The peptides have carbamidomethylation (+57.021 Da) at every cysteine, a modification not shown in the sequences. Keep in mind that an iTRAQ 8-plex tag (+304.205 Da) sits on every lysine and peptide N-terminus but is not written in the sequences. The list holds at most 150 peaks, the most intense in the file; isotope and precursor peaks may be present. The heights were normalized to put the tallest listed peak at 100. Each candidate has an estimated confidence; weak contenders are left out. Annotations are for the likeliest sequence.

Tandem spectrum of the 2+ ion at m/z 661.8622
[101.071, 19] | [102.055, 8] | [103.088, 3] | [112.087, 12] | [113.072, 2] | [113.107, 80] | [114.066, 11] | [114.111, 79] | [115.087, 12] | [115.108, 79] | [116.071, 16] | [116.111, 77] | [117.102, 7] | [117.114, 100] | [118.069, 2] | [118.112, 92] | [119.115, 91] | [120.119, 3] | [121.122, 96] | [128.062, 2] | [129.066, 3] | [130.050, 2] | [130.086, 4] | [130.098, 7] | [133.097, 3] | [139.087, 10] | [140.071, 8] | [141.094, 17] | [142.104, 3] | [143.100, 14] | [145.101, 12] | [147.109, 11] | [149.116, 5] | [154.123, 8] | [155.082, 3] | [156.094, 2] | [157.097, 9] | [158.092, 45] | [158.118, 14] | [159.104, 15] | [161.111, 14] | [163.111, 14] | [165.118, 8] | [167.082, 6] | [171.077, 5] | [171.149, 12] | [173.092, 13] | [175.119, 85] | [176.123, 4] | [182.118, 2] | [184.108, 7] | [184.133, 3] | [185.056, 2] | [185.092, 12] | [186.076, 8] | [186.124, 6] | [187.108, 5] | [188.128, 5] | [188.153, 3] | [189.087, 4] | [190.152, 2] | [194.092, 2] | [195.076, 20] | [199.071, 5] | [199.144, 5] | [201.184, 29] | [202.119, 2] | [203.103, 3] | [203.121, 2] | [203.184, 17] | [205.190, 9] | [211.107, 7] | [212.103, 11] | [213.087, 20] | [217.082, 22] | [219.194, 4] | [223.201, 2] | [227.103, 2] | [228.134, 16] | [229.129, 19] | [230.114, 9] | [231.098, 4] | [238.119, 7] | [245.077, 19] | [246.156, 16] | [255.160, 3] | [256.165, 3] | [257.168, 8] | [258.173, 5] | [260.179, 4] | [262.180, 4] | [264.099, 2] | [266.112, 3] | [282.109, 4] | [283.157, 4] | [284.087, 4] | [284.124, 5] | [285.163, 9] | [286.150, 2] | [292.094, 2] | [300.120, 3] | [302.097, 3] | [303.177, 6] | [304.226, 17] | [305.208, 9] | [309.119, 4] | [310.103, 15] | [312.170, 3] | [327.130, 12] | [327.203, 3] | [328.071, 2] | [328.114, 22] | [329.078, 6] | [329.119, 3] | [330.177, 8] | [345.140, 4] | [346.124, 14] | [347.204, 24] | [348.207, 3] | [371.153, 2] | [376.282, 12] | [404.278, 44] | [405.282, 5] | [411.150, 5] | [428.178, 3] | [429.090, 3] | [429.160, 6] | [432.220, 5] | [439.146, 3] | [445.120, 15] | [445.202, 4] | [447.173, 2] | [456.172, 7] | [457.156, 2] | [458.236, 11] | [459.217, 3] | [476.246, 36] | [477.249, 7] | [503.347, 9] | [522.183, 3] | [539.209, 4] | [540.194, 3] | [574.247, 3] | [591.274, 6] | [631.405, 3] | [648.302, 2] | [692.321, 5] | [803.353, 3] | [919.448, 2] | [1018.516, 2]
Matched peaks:
y1: 175.119
y2: 246.156
y3: 347.204
y4: 476.246
y5: 591.274
y6: 692.321
y8: 919.448
b1: 404.278
b2: 503.347
b3: 631.405
y1-NH3: 158.092
y2-NH3: 229.129
y3-NH3: 330.177
y4-H2O: 458.236
y4-NH3: 459.217
y4-NH3(2+): 230.114
y5-NH3: 574.247
y7-NH3: 803.353
a1: 376.282
int QTD-H2O: 327.130
int TDE-H2O: 328.114
int QTD: 345.140
int TDE: 346.124
int TDET: 447.173
Imm-Q: 101.071
Imm-E: 102.055
Imm-R-NH3: 112.087
cleaved tag: 305.208
tag reporter: 113.107
tag reporter: 114.111
tag reporter: 115.108
tag reporter: 116.111
tag reporter: 117.102
tag reporter: 117.114
tag reporter: 118.112
tag reporter: 119.115
tag reporter: 120.119
tag reporter: 121.122
y1+i: 176.123
int TDE-H2O+i: 329.119
y3+i: 348.207
b1+i: 405.282
y4+i: 477.249
Call: VVQTDETAR (0.99)
Formula: C48[13C]7H95N16[15N]O20
Mass error: -3.5 ppm
Bonds covered: 8 of 8
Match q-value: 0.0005
Protein match: Ubiquitin-like modifier activating enzyme 6 (Uba6, A0ABK0LTY5)
Position in protein: 1065-1073
Neutral mass: 1321.710 Da
Order taken from the database: none

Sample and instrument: Origin (species): Rattus rattus. The sample: material: INS-1E insulinoma cells; strain: INS-1E. The proteins had been digested by trypsin. MS/MS on LTQ Orbitrap Velos, fragmentation by HCD.